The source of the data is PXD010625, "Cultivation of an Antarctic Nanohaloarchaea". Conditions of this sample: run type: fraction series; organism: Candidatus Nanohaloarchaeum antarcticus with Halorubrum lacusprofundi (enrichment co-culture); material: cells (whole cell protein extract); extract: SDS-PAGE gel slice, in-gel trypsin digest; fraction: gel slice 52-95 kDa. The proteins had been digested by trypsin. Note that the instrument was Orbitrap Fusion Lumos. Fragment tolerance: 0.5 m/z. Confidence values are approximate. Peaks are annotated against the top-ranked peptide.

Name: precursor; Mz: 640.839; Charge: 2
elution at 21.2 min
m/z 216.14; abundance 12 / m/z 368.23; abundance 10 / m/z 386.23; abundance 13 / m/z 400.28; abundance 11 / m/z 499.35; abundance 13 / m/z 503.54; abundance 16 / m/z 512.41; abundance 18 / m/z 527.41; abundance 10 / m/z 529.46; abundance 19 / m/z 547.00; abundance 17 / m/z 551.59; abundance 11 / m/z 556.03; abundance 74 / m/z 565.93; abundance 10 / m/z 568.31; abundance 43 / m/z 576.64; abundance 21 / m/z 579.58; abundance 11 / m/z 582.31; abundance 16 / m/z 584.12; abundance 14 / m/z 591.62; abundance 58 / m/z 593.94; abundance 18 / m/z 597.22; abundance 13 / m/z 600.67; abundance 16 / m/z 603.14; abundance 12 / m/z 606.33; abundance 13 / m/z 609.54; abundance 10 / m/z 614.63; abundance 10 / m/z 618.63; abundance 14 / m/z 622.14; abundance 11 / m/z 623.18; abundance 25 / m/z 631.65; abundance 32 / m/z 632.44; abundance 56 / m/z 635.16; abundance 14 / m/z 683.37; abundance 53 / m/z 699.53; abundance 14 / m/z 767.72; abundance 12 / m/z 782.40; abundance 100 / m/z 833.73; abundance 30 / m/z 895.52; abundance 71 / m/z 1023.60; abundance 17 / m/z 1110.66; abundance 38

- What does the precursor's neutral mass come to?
  By the relation M = (m/z − 1.00728) × 2, M is 1279.663 Da.

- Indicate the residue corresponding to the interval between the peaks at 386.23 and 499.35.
  For a gap of 113.12, the match is leucine or isoleucine (L/I), with residue mass 113.08.

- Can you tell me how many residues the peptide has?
  Peptide length = 11 residues.

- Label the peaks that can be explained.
  368.23: b4-H2O
386.23: b4
499.35: b5
512.41: y8²⁺
547.00: y9-H2O²⁺
556.03: y9²⁺
568.31: y4
591.62: y10²⁺
631.65: precursor-H2O²⁺
683.37: y5
782.40: y6
895.52: y7
1023.60: y8
1110.66: y9

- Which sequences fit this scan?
  VASQIVDHQQR
Assignment confidence: secure

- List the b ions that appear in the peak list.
  b4 and b5.

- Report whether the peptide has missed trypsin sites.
  No missed sites.